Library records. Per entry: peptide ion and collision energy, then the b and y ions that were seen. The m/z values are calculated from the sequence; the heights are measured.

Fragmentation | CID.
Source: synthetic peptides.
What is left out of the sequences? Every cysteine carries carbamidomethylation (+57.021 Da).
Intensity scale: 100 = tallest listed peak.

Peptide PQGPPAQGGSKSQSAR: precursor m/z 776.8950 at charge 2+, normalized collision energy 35
226.1186; 1 "b2"
246.1561; 1 "y2"
283.1401; 2 "b3"
333.1881; 1 "y3"
380.1928; 1 "b4"
461.2467; 2 "y4"
477.2456; 1 "b5"
503.2572; 2 "y10(2+)"
503.2592; 2 "b11(2+)"
538.7758; 1 "y11(2+)"
548.2787; 14 "y5"
548.2827; 14 "b6"
587.3022; 5 "y12(2+)"
610.8046; 1 "b13(2+)"
635.8286; 62 "y13(2+)"
664.3393; 100 "y14(2+)"
676.3413; 10 "b7"
676.3737; 10 "y6"
689.8391; 1 "b15(2+)"
728.3686; 5 "y15(2+)"
733.3628; 34 "b8"
763.4057; 3 "y7"
790.3842; 1 "b9"
820.4272; 5 "y8"
877.4163; 30 "b10"
877.4486; 30 "y9"
1005.5072; 20 "y10"
1005.5112; 20 "b11"
1076.5443; 6 "y11"
1092.5432; 1 "b12"
1173.5970; 17 "y12"
1220.6018; 2 "b13"
1270.6498; 11 "y13"
1307.6339; 1 "b14"
1327.6713; 19 "y14"
1378.6710; 3 "b15"

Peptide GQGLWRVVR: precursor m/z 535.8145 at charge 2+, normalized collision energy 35
175.1190; 43 "y1"
186.0873; 13 "b2"
243.1088; 18 "b3"
265.1821; 1 "y4(2+)"
274.1874; 11 "y2"
349.6903; 3 "b6(2+)"
356.1928; 5 "b4"
358.2217; 6 "y5(2+)"
373.2558; 24 "y3"
399.2245; 1 "b7(2+)"
414.7638; 5 "y6(2+)"
443.2745; 12 "y7(2+)"
448.7587; 2 "b8(2+)"
507.3038; 9 "y8(2+)"
529.3569; 4 "y4"
542.2722; 2 "b5"
698.3733; 83 "b6"
715.4362; 7 "y5"
797.4417; 17 "b7"
828.5203; 1 "y6"
885.5417; 4 "y7"
896.5101; 100 "b8"

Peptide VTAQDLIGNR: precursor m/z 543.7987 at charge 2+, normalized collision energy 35
175.1190; 5 "y1"
201.1234; 16 "b2"
272.1605; 4 "b3"
286.6794; 1 "y5(2+)"
289.1619; 11 "y2"
344.1928; 1 "y6(2+)"
346.1833; 100 "y3"
400.2191; 14 "b4"
408.2221; 7 "y7(2+)"
443.7407; 40 "y8(2+)"
459.2674; 53 "y4"
494.2645; 22 "y9(2+)"
515.2460; 15 "b5"
572.3515; 25 "y5"
628.3301; 18 "b6"
687.3784; 51 "y6"
741.4141; 41 "b7"
798.4356; 10 "b8"
815.4370; 33 "y7"
886.4741; 67 "y8"
912.4785; 5 "b9"
987.5218; 6 "y9"

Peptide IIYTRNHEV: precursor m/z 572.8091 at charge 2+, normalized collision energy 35
227.1754; 9 "b2"
247.1288; 1 "y2"
324.1974; 1 "b5(2+)"
378.1934; 1 "y6(2+)"
381.2189; 1 "b6(2+)"
384.1878; 2 "y3"
390.2387; 1 "b3"
449.7483; 16 "b7(2+)"
459.7250; 35 "y7(2+)"
491.2864; 5 "b4"
514.2696; 100 "b8(2+)"
516.2671; 9 "y8(2+)"
647.3875; 2 "b5"
654.3318; 3 "y5"
755.3795; 9 "y6"
761.4304; 4 "b6"
898.4894; 12 "b7"
918.4428; 36 "y7"
1031.5269; 1 "y8"

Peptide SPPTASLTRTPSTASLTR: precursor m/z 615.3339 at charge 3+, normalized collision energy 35
175.1190; 1 "y1"
185.0921; 9 "b2"
195.1290; 1 "y3(2+)"
274.1635; 1 "y5(2+)"
276.1666; 1 "y2"
282.1448; 3 "b3"
324.6874; 1 "y6(2+)"
368.2034; 1 "y7(2+)"
383.1925; 7 "b4"
389.2507; 3 "y3"
416.7298; 15 "y8(2+)"
454.2296; 15 "b5"
456.2509; 13 "b9(2+)"
467.2536; 4 "y9(2+)"
476.2827; 8 "y4"
506.7747; 26 "b10(2+)"
541.2617; 6 "b6"
545.3042; 22 "y10(2+)"
547.3198; 5 "y5"
555.3011; 7 "b11(2+)"
595.8280; 51 "y11(2+)"
598.8171; 5 "b12(2+)"
648.3675; 7 "y6"
649.3409; 4 "b13(2+)"
652.3701; 30 "y12(2+)"
654.3457; 10 "b7"
684.8595; 5 "b14(2+)"
695.8860; 100 "y13(2+)"
728.3755; 5 "b15(2+)"
731.4046; 56 "y14(2+)"
735.3995; 7 "y7"
755.3934; 7 "b8"
781.9285; 68 "y15(2+)"
784.9175; 5 "b16(2+)"
832.4523; 40 "y8"
835.4414; 3 "b17(2+)"
878.9813; 1 "y17(2+)"
911.4945; 2 "b9"
933.5000; 6 "y9"
1012.5422; 7 "b10"
1109.5950; 1 "b11"
1196.6270; 1 "b12"
1297.6747; 1 "b13"
1368.7118; 1 "b14"

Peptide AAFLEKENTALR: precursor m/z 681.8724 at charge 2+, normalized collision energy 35
288.2030; 5 "y2"
290.1499; 29 "b3"
352.1903; 1 "y6(2+)"
359.2401; 6 "y3"
403.2340; 9 "b4"
416.2378; 11 "y7(2+)"
452.2322; 1 "b8(2+)"
460.2878; 9 "y4"
480.7591; 6 "y8(2+)"
532.2766; 15 "b5"
537.3011; 38 "y9(2+)"
538.2745; 1 "b10(2+)"
574.3307; 41 "y5"
594.8166; 1 "b11(2+)"
610.8353; 91 "y10(2+)"
646.3539; 9 "y11(2+)"
660.3715; 6 "b6"
703.3734; 93 "y6"
789.4141; 14 "b7"
831.4683; 100 "y7"
903.4570; 5 "b8"
960.5109; 84 "y8"
1004.5048; 3 "b9"
1073.5950; 21 "y9"
1075.5419; 4 "b10"
1188.6259; 7 "b11"
1220.6633; 4 "y10"
1291.7004; 1 "y11"

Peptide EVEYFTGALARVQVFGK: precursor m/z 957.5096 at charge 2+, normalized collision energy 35
351.2027; 45 "y3"
358.1609; 10 "b3"
450.2711; 27 "y4"
509.3138; 1 "y9(2+)"
521.2242; 7 "b4"
544.8324; 2 "y10(2+)"
573.3431; 7 "y11(2+)"
578.3297; 19 "y5"
619.3142; 5 "b11(2+)"
623.8669; 13 "y12(2+)"
668.2926; 10 "b5"
677.3981; 26 "y6"
697.4012; 27 "y13(2+)"
732.8777; 7 "b13(2+)"
769.3403; 8 "b6"
778.9328; 100 "y14(2+)"
782.4119; 11 "b14(2+)"
826.3618; 8 "b7"
833.4992; 51 "y7"
843.4541; 66 "y15(2+)"
855.9461; 6 "b15(2+)"
884.4568; 5 "b16(2+)"
892.9883; 26 "y16(2+)"
897.3989; 20 "b8"
904.5363; 73 "y8"
1010.4829; 11 "b9"
1017.6204; 67 "y9"
1081.5200; 7 "b10"
1088.6575; 29 "y10"
1145.6790; 94 "y11"
1237.6212; 35 "b11"
1246.7267; 96 "y12"
1336.6896; 39 "b12"
1393.7950; 53 "y13"
1464.7482; 48 "b13"
1556.8584; 10 "y14"
1563.8165; 78 "b14"
1685.9010; 5 "y15"
1710.8850; 33 "b15"
1767.9065; 12 "b16"

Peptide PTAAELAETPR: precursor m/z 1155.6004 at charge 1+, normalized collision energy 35
373.2194; 41 "y3"
470.2245; 32 "b5"
502.2620; 4 "y4"
573.2991; 9 "y5"
583.3086; 20 "b6"
654.3457; 10 "b7"
686.3832; 100 "y6"
783.3883; 23 "b8"
815.4258; 6 "y7"
884.4360; 14 "b9"
886.4629; 6 "y8"
957.5000; 13 "y9"
981.4888; 2 "b10"
1058.5476; 3 "y10"

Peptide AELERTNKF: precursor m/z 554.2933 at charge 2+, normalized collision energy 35
166.0863; 6 "y1"
201.0870; 42 "b2"
255.1396; 1 "y4(2+)"
294.1812; 14 "y2"
300.1610; 1 "b5(2+)"
314.1711; 12 "b3"
333.1901; 2 "y5(2+)"
397.7114; 6 "y6(2+)"
408.2242; 9 "y3"
443.2137; 8 "b4"
454.2534; 100 "y7(2+)"
471.7538; 78 "b8(2+)"
509.2718; 12 "y4"
518.7747; 23 "y8(2+)"
599.3148; 18 "b5"
665.3729; 32 "y5"
700.3624; 15 "b6"
794.4155; 26 "y6"
814.4053; 62 "b7"
907.4996; 35 "y7"
942.5003; 21 "b8"
1036.5422; 1 "y8"

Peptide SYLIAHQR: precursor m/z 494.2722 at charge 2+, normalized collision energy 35
175.1190; 3 "y1"
251.1026; 47 "b2"
256.1404; 3 "y4(2+)"
303.1775; 23 "y2"
312.6824; 7 "y5(2+)"
343.1870; 1 "b6(2+)"
364.1867; 63 "b3"
369.2245; 74 "y6(2+)"
407.2163; 3 "b7(2+)"
440.2365; 43 "y3"
450.7561; 8 "y7(2+)"
477.2708; 14 "b4"
511.2736; 100 "y4"
548.3079; 7 "b5"
624.3576; 78 "y5"
685.3668; 14 "b6"
737.4417; 40 "y6"
813.4254; 6 "b7"
900.5050; 1 "y7"